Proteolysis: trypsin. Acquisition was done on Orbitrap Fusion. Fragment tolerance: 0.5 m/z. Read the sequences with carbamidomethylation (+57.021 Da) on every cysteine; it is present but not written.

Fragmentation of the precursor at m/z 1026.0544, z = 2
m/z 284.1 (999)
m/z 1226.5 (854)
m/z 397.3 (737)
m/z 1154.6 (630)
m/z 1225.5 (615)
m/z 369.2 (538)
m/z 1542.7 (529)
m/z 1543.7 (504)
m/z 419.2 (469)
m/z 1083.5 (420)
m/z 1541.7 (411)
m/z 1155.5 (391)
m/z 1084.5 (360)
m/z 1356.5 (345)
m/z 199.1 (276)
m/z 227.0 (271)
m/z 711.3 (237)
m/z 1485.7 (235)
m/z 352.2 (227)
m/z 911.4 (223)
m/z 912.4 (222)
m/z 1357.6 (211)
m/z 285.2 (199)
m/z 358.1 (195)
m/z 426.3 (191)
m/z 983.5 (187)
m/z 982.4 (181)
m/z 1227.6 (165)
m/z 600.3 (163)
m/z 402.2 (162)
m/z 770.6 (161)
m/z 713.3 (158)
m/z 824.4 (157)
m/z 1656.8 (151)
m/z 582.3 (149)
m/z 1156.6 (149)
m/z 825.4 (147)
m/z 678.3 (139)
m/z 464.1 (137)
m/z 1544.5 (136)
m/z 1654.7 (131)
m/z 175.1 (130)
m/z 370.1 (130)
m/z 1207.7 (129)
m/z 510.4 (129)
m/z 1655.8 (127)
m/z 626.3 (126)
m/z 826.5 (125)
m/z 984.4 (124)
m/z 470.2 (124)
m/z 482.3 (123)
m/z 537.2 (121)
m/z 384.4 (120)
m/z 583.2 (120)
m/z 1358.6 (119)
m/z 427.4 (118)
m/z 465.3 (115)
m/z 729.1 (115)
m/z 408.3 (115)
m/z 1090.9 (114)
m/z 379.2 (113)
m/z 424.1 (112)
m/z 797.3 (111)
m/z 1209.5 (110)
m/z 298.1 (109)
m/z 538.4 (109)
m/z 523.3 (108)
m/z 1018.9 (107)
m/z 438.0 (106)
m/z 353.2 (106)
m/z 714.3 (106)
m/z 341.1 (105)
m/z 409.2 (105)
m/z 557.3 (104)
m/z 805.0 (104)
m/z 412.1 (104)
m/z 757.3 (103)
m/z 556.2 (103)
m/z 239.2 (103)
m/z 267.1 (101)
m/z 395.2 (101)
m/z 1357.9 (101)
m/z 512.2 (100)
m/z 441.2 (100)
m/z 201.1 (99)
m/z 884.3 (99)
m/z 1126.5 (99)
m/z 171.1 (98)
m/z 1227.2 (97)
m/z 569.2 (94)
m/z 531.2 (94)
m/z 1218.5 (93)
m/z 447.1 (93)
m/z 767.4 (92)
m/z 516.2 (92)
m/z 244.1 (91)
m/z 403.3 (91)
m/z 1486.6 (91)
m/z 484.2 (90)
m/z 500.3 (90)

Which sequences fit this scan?
ILGLLGQMAATASIYEPFR, very strong

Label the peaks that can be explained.
b3 at 284.1, b4 at 397.3, y10 at 1154.6, y11 at 1225.5, a4 at 369.2, y3 at 419.2, y9 at 1083.5, y14 at 1541.7, y10 iso1 at 1155.5, y9 iso1 at 1084.5, y12 at 1356.5, a2 at 199.1, b2 at 227.0, y5 at 711.3, b15-H2O at 1485.7, y7 at 911.4, y12 iso1 at 1357.6, y8 at 982.4, y3-NH3 at 402.2, y6 at 824.4, b7-NH3 at 678.3, y15 at 1654.7, y1 at 175.1, b5 at 510.4, y15 iso1 at 1655.8, a5 at 482.3, b4-H2O at 379.2, b13-H2O at 1209.5, y4-NH3 at 531.2, b15-H2O iso1 at 1486.6